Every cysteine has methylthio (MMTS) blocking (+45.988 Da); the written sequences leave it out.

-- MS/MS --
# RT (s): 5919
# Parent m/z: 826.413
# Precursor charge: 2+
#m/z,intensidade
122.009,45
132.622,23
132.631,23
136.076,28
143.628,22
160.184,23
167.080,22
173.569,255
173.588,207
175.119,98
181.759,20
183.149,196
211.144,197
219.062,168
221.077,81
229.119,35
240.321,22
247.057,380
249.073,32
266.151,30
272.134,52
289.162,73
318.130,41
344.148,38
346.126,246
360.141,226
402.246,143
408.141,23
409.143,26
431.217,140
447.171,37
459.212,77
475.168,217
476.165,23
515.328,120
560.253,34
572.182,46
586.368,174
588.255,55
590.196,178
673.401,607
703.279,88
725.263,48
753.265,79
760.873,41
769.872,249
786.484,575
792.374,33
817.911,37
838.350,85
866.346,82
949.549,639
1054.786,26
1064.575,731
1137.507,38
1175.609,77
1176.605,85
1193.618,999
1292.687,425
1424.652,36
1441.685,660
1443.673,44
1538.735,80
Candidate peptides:
1. LPCVEDYLSAILNR, 0.99
Modified residues: only the fixed ones
Monoisotopic mass: 1650.8109 Da
Explained intensity: 89%
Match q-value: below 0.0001
Taxon: Mus musculus
Order not shown by the fragments: none
Peak labels: 136.076 = imm(Y) | 175.119 = y1 | 183.149 = a2 | 211.144 = b2 | 219.062 = int(PC-CO) | 221.077 = int(CV-CO) | 229.119 = int(VE) | 247.057 = int(PC) | 249.073 = int(CV) | 272.134 = y2-NH3 | 289.162 = y2 | 344.148 = int(VED) | 346.126 = int(PCV) | 360.141 = b3 | 402.246 = y3 | 408.141 = int(EDY) | 431.217 = a4 | 459.212 = b4 | 475.168 = int(PCVE) | 515.328 = y4 | 586.368 = y5 | 588.255 = b5 | 590.196 = int(PCVED) | 673.401 = y6 | 703.279 = b6 | 753.265 = int(PCVEDY) | 760.873 = y13-H2O++ | 769.872 = y13++ | 786.484 = y7 | 838.350 = a7 | 866.346 = b7 | 949.549 = y8 | 1064.575 = y9 | 1137.507 = b10 | 1175.609 = y10-H2O | 1176.605 = y10-H2O isotope | 1193.618 = y10 | 1292.687 = y11 | 1424.652 = y12-NH3 | 1441.685 = y12 | 1538.735 = y13

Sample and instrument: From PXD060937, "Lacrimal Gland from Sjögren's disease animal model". The sample material stems from Mus musculus. The sample: material: lacrimal gland; strain: NOR/LtJ (NOD-derived); health: Sjögren's disease model (dry eye); time: 38 weeks of age; extract: urea lysate, S-Trap tryptic digest. Protease used: trypsin. The mass spectrometer used was Orbitrap Fusion ETD, with HCD as the fragmentation method.